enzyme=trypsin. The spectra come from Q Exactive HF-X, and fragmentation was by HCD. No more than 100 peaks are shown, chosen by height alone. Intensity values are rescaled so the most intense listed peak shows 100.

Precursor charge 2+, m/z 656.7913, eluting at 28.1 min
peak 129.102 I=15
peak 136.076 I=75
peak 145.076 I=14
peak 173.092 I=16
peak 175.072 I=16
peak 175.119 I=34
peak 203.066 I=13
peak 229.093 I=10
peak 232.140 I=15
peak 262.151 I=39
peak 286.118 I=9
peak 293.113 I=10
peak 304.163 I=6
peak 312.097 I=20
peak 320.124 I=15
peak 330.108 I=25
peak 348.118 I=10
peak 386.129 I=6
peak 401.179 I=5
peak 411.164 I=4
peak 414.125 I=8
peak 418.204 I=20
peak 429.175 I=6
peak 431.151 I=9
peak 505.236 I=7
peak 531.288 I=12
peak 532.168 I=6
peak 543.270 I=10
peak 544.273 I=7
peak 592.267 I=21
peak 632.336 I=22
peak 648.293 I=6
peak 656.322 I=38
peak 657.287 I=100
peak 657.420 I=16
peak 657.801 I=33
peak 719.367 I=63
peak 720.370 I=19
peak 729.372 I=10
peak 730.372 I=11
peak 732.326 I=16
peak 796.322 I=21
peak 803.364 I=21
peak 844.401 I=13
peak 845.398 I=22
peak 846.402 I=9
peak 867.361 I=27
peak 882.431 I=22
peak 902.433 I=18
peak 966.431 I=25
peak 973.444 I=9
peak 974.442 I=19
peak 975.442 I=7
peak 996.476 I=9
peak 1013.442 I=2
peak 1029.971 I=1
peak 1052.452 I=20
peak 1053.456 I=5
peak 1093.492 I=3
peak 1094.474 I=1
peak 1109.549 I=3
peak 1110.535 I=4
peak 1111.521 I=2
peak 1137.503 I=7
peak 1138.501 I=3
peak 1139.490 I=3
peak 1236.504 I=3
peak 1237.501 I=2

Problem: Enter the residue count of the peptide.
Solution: 11 residues long.

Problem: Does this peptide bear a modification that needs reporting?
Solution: No, none.

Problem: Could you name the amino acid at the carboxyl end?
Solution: Arginine, R.

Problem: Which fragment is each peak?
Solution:
m/z 175.119: y1
m/z 304.163: y2
m/z 418.204: y3
m/z 531.288: y4
m/z 632.336: y5
m/z 719.367: y6
m/z 882.431: y7
m/z 996.476: y8
m/z 203.066: b2
m/z 431.151: b4
m/z 401.179: y3-NH3
m/z 1093.492: y9-NH3
m/z 414.125: b4-NH3
m/z 175.072: a2
m/z 136.076: immonium Y
m/z 720.370: y6 isotope

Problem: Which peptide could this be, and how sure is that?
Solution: SDNNYSTLNER - very strong, 99%

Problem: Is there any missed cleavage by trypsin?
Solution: It has none.

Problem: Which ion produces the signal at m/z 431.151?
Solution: At m/z 431.151: b4, corresponding to the first 4 residues (SDNN), charge 1+.

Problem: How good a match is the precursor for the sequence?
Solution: The mass error is -0.8 ppm, as the calculated m/z is 656.7918.